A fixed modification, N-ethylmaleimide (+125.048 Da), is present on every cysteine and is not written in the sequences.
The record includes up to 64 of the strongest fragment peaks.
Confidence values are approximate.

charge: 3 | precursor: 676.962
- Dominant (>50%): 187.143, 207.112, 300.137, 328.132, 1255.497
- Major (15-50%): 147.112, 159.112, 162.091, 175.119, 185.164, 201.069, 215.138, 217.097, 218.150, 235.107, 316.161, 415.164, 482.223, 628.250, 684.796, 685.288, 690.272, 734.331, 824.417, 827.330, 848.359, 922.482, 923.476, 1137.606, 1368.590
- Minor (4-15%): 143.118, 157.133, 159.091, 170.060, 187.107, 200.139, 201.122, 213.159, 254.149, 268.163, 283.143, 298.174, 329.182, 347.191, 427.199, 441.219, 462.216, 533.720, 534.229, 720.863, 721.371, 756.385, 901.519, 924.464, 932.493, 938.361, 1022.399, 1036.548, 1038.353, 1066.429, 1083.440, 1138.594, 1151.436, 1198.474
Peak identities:
m/z 300.137: internal VC-CO
m/z 328.132: internal VC
m/z 207.112: a2
m/z 1255.497: y10
m/z 684.796: y11^2
m/z 235.107: b2
m/z 147.112: y1
m/z 628.250: y10^2
m/z 1368.590: y11
m/z 218.150: y2
m/z 827.330: y6
m/z 217.097: b2-H2O
m/z 185.164: internal VL-CO
m/z 690.272: y5
m/z 159.112: internal SV-CO
m/z 316.161: b3-H2O
m/z 415.164: internal SVC
m/z 848.359: y13^2
m/z 734.331: y12^2
m/z 1066.429: y8-NH3
m/z 329.182: y3-H2O
m/z 1083.440: y8
m/z 533.720: y8-NH3^2
m/z 756.385: b6-H2O
m/z 427.199: internal VCV
m/z 201.122: y2-NH3
m/z 1198.474: y9
m/z 213.159: internal VL
m/z 187.107: internal SV
m/z 200.139: y2-H2O
m/z 347.191: y3
m/z 938.361: y7-NH3
m/z 462.216: y4
Best match: FSVCVLGDQQHCDEAK (0.99)
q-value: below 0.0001

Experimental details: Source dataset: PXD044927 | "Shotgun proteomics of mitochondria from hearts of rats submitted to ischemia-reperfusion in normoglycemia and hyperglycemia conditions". The biological material was derived from Rattus norvegicus. Experimental condition: material: cardiac mitochondria; treatment: ex vivo ischemia-reperfusion; medium: hyperglycemic Krebs-Henseleit buffer. Proteins were digested with trypsin. Spectra were acquired on Q Exactive HF.